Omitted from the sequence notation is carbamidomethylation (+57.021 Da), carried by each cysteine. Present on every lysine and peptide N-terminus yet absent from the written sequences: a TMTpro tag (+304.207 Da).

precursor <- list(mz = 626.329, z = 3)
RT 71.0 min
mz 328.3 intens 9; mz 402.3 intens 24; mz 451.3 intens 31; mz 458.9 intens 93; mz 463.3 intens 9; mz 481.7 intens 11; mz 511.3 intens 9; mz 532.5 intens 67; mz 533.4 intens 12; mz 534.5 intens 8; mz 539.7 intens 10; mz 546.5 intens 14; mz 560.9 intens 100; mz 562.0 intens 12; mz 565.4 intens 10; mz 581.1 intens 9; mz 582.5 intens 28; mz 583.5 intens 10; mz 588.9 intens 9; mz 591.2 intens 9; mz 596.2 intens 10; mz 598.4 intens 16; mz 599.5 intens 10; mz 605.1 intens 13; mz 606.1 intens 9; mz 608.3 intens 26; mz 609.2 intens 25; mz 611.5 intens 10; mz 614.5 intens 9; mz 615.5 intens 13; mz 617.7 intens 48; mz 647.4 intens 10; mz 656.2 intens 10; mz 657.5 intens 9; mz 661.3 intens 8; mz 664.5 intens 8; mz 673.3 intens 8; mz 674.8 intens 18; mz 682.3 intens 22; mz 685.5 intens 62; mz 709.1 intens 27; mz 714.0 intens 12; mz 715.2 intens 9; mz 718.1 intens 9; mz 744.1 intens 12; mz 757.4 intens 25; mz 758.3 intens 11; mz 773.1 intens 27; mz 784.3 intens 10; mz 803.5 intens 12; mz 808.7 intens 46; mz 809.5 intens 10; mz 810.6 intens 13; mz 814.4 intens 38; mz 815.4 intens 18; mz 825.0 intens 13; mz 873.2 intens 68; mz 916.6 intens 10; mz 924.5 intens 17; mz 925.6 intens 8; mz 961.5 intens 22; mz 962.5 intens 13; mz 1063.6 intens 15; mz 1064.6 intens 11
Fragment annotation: 757.4 -> y7; 814.4 -> y8 +G; 961.5 -> y9 +F; 803.5 -> b5; 916.6 -> b6 +L; 458.9 -> b6(2+); 1063.6 -> b7 +F; 560.9 -> b8(2+) +G; 673.3 -> b10(2+) +PQ; 709.1 -> b11(2+) +A; 773.1 -> b12(2+) +Q; 808.7 -> b13(2+) +A; 873.2 -> b14(2+) +E; 532.5 -> b7(2+) or y5; 758.3 -> y7+i; 815.4 -> y8+i; 962.5 -> y9+i; 1064.6 -> b7+i
Peptide call: AVAEQLFGPQAQAEN 0.90
Modified residues: only the fixed ones
Elemental formula: C76[13C]7H130N20[15N]2O27
Theoretical neutral mass: 1875.9651 Da
Intensity explained: 48%
Bonds covered: 9 of 14
Protein: Retinaldehyde-binding protein 1 (RLBP1, P12271)
Protein positions: 300-314
Precursor neutral mass: 1875.965 Da
Residues the ladder does not order: A1-Q5, P9-Q10

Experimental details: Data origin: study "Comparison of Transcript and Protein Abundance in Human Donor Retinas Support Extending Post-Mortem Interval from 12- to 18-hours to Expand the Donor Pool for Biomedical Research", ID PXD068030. The sample was sourced from Homo sapiens. Experimental condition: material: retina (macular punch inferior to fovea); mixed in multiplex: post-mortem interval 12 h and 18 h, 7 donors; fraction: high pH fraction 24% acetonitrile. Digest: trypsin. The instrument in this experiment was Orbitrap Eclipse; ions were fragmented by CID. MS2 resolution: low (0.5 m/z tolerance).